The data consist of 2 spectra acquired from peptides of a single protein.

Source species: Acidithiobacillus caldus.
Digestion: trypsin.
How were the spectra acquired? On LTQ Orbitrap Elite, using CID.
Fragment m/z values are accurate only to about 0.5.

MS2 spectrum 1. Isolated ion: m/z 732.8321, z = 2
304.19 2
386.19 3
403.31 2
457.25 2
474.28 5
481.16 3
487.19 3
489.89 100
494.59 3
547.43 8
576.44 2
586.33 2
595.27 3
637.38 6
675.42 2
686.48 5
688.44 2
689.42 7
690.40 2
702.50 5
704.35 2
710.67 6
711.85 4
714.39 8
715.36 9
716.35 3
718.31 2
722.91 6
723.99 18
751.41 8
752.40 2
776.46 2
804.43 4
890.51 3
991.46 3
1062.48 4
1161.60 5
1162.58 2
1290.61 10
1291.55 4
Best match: (pyro)-QMEDARNYAVER, 99%
Fragment matches: 304.19 [y2], 403.31 [y3], 474.28 [y4], 637.38 [y5], 751.41 [y6], 489.89 [y8++], 547.43 [y9++], 487.19 [b4], 714.39 [b6], 991.46 [b8], 1062.48 [b9], 1161.60 [b10], 1290.61 [b11], 386.19 [y3-NH3], 457.25 [y4-NH3], 890.51 [y7-NH3], 723.99 [parent-H2O++], 752.40 [y6 isotope], 1162.58 [b10 isotope], 1291.55 [b11 isotope]

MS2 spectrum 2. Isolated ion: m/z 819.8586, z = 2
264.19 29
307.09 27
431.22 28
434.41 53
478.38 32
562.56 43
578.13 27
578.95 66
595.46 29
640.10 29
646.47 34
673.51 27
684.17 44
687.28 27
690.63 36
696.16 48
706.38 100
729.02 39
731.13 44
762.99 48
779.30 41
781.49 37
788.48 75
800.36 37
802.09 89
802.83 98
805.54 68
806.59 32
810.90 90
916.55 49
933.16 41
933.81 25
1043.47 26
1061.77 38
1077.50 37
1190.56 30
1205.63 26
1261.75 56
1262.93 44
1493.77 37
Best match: M(ox)TEAEQQDQQGTEK, 90%
Fragment matches: 434.41 [y4], 562.56 [y5], 690.63 [y6], 805.54 [y7], 933.81 [y8], 1061.77 [y9], 1190.56 [y10], 1261.75 [y11], 696.16 [y12++], 578.13 [b5], 706.38 [b6], 1077.50 [b9], 1205.63 [b10], 673.51 [y6-NH3], 1043.47 [y9-H2O], 687.28 [y12-H2O++], 431.22 [b4-H2O], 810.90 [parent-H2O++], 806.59 [y7 isotope], 1262.93 [y11 isotope]

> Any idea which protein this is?
Protein GrpE (grpE, A0A1E7YX74).

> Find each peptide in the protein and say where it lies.
MTEAEQQDQQGTEK (1-14), QMEDARNYAVER (61-72).

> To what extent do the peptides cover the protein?
14% (26 of 192 residues).